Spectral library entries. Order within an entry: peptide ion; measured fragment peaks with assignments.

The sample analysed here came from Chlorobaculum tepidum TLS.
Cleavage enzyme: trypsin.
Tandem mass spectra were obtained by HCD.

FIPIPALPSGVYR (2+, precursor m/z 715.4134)
183.149 | 0.36 int. IP-CO
185.165 | 0.02
186.886 | 0.01
197.128 | 0.01
199.107 | 0.01
207.113 | 0.04
211.144 | 0.16 int. IP
213.159 | 0.02
233.164 | 0.19 a2
235.107 | 0.08
240.061 | 0.02
257.679 | 0.01
261.159 | 0.11 b2
282.181 | 0.15 int. IPA
288.987 | 0.01
297.083 | 0.04
304.260 | 0.01
313.188 | 0.02
341.182 | 0.02 int. PSGV
354.695 | 0.01
358.213 | 0.06 b3
368.157 | 0.03
376.076 | 0.01
379.233 | 0.03 int. PIPA
396.153 | 0.02
396.223 | 0.02 y7^2+
407.756 | 0.02
445.252 | 0.03
480.268 | 0.19 y9^2+
492.318 | 0.02 int. PIPAL
558.335 | 0.02
571.407 | 0.02
581.306 | 0.03 y5
661.332 | 0.02 y6-NH3
671.417 | 0.03
678.356 | 0.41 y6
786.444 | 0.02
791.441 | 0.09 y7
862.477 | 0.08 y8
887.496 | 0.03
959.530 | 1.00 y9
998.575 | 0.03
1002.015 | 0.02
1034.565 | 0.03
1072.615 | 0.02 y10
1095.624 | 0.06
1169.667 | 0.33 y11
How sure: 0.99

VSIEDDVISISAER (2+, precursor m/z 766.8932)
184.258 | 0.05
184.269 | 0.06
187.108 | 0.22 b2
189.104 | 0.06
201.124 | 0.15 int. SI
213.087 | 0.07
215.139 | 0.12 int. IE-CO
223.640 | 0.05
228.134 | 0.19
243.134 | 0.07 int. IE
258.109 | 0.07
282.181 | 0.25 b3-H2O
299.171 | 0.08
300.191 | 0.07 b3
304.161 | 0.07 y2
330.129 | 0.07 int. DDV
330.165 | 0.09 int. SIE
342.092 | 0.09 int. EDD-H2O
348.177 | 0.06
358.162 | 0.12 int. IED
360.104 | 0.09 int. EDD
375.200 | 0.08 y3
401.240 | 0.08 int. ISIS
403.791 | 0.05
441.163 | 0.08
445.203 | 0.08 y4-NH3
459.173 | 0.07 int. EDDV
462.231 | 0.32 y4
473.187 | 0.07 int. IEDD
542.208 | 0.09
575.315 | 0.12 y5
604.286 | 0.16
641.276 | 0.10 b6-H2O
656.373 | 0.08
659.289 | 0.08 b6
662.347 | 1.00 y6
670.828 | 0.06
691.540 | 0.06
733.357 | 0.12
775.430 | 0.86 y7
874.498 | 0.43 y8
989.526 | 0.55 y9
1003.122 | 0.08
1003.276 | 0.09
1104.553 | 0.94 y10
1215.579 | 0.17 y11-H2O
1233.595 | 0.89 y11
1346.679 | 0.20 y12
1433.711 | 0.22 y13
How sure: 0.99

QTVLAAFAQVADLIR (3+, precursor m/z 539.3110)
183.077 | 0.03
183.112 | 0.03 int. TV-H2O
185.128 | 0.03 int. LA
191.117 | 0.07 int. AF-CO
200.103 | 0.15 int. AQ
201.124 | 0.03 int. TV
212.103 | 0.04 b2-H2O
219.112 | 0.06 int. AF
227.175 | 0.03 int. LI
230.113 | 0.04 b2
254.149 | 0.03
271.176 | 0.04 y2-NH3
286.140 | 0.04 int. VAD
288.202 | 0.05 y2
290.149 | 0.04 int. AAF
294.145 | 0.03
300.155 | 0.07 int. ADL
311.171 | 0.06 b3-H2O
312.154 | 0.03 b3-NH3
314.206 | 0.02 int. TVL
329.181 | 0.03 b3
347.170 | 0.04 int. FAQ
355.234 | 0.03 int. VLAA
366.208 | 0.03
367.233 | 0.05
384.260 | 0.04 y3-NH3
385.245 | 0.04 int. TVLA
397.245 | 0.04
398.737 | 0.09 y7-H2O^2+
401.287 | 0.32 y3
424.256 | 0.03 b4-H2O
425.239 | 0.06 b4-NH3
426.236 | 0.03
438.270 | 0.08
442.266 | 0.04 b4
453.247 | 0.03
471.256 | 0.03
485.309 | 0.02 a5
495.292 | 0.09 b5-H2O
496.276 | 0.07 b5-NH3
513.304 | 0.06 b5
516.314 | 0.32 y4
566.330 | 0.25 b6-H2O
567.318 | 0.06 b6-NH3
584.341 | 0.21 b6
587.351 | 1.00 y5
686.419 | 0.73 y6
713.398 | 0.19 b7-H2O
714.391 | 0.09
731.408 | 0.15 b7
784.434 | 0.05 b8-H2O
796.467 | 0.04 y7-H2O
797.452 | 0.20 y7-NH3
802.446 | 0.04 b8
814.477 | 0.34 y7
850.478 | 0.06
868.490 | 0.04 y8-NH3
885.514 | 0.19 y8
912.491 | 0.04 b9-H2O
1002.457 | 0.03
1032.579 | 0.04 y9
1400.266 | 0.03
1426.346 | 0.02
1489.656 | 0.02
How sure: 0.99